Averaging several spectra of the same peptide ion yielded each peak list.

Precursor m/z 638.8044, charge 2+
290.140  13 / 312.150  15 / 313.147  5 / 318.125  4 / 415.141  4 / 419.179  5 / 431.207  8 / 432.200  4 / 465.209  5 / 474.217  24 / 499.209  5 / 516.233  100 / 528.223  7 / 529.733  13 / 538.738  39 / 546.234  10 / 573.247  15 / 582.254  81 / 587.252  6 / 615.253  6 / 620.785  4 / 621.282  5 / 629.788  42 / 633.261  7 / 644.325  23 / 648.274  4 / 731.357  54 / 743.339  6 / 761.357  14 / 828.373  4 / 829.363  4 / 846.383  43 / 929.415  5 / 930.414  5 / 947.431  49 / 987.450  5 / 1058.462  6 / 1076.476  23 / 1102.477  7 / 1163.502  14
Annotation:
290.140 y2
312.150 b3-H2O
318.125 internal-SET
419.179 y3
431.207 b4
432.200 internal-TDSK
465.209 y8-H2O^2
474.217 y8^2
499.209 y4-NH3
516.233 y4
528.223 b5-H2O
529.733 y9-H2O^2
538.738 y9^2
546.234 b5
573.247 y10-H2O^2
582.254 y10^2
615.253 b6-H2O
629.788 prec-H2O^2
633.261 b6
644.325 y5
731.357 y6
743.339 b7-H2O
761.357 b7
828.373 y7-H2O
829.363 y7-NH3
846.383 y7
929.415 y8-H2O
930.414 y8-H2O isotope
947.431 y8
987.450 b9
1058.462 y9-H2O
1076.476 y9
1102.477 b10
1163.502 y10
Ranking:
- LSETDSKPEDR: 99%
Modified residues: none; Molecular formula: C51H85N15O23; Calculated mass: 1275.5943 Da

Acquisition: Species sampled: Zea mays. Note that fragmentation was by CID.